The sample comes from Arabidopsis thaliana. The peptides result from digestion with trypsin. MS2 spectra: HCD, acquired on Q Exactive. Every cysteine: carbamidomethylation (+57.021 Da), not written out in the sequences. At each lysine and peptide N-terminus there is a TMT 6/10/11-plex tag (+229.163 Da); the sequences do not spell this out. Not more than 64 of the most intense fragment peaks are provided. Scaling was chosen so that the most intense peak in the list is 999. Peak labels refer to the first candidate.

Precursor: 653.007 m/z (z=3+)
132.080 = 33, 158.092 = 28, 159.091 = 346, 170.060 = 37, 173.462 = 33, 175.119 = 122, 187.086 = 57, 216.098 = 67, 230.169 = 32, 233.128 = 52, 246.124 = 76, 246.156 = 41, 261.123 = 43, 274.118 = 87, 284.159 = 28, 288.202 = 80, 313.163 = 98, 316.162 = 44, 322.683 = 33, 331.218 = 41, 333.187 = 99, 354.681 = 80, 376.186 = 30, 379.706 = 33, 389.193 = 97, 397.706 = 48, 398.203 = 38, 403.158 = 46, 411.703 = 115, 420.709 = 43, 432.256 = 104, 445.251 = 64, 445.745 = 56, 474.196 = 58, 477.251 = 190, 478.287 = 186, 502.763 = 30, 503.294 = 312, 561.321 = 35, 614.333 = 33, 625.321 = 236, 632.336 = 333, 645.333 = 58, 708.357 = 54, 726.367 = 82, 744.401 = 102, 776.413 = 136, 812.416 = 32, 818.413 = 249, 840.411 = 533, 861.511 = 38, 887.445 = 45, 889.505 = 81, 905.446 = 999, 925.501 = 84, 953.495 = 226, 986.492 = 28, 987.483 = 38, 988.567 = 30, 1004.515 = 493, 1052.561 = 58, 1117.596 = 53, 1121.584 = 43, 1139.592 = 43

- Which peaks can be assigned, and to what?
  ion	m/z
y1-17	158.092
Imm-W	159.091
y1	175.119
internal-TN	216.098
whole tag	230.169
internal-SW-28	246.124
y2	246.156
internal-SW	274.118
y3-17	316.162
b1	331.218
y3	333.187
internal-SWE	403.158
y4	432.256
internal-SWEA	474.196
b2	478.287
y9(2+)	502.763
y5	503.294
b3-64	561.321
b3	625.321
y6	632.336
b4-18	708.357
b4	726.367
b5-64	776.413
a5	812.416
y7	818.413
b5	840.411
y8	905.446
a6	925.501
b6	953.495
y9-17	987.483
b7-64	988.567
y9	1004.515
b7	1052.561
y10	1117.596
b8-18	1121.584
b8	1139.592

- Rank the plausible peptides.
  TFM(+15.99)TNLVSWEAVSAR
Reliability: 0.99
Lower-ranked matches: none found